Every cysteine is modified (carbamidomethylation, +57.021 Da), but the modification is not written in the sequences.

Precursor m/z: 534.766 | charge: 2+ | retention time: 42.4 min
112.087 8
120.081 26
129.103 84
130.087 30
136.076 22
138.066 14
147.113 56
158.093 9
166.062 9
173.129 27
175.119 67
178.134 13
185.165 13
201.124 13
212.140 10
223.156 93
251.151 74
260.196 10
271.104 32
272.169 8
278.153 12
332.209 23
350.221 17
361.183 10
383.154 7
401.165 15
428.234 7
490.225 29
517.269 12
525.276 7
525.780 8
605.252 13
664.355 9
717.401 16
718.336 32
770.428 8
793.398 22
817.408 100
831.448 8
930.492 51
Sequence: M[Oxidation]KELCIMK
Match confidence: 90%
Mods: oxidation on M1
Monoisotopic mass: 1067.5177 Da
Share of listed intensity explained: 22%
Bonds covered: 4 of 7
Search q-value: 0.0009
Peak assignments: 147.113 [y1], 278.153 [y2], 664.355 [y5], 793.398 [y6], 129.103 [y1-18], 130.087 [y1-17], 212.140 [b2-64]

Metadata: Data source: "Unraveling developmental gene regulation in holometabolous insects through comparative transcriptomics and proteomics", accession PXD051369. In terms of species, the sample is from Bombyx mori. The sample: material: whole animal; time: pupa, day 3 post-pupation; stage: pupa. Proteins were subjected to digestion with trypsin. The peptide ions were fragmented by HCD; the mass spectrometer was Orbitrap Exploris 480.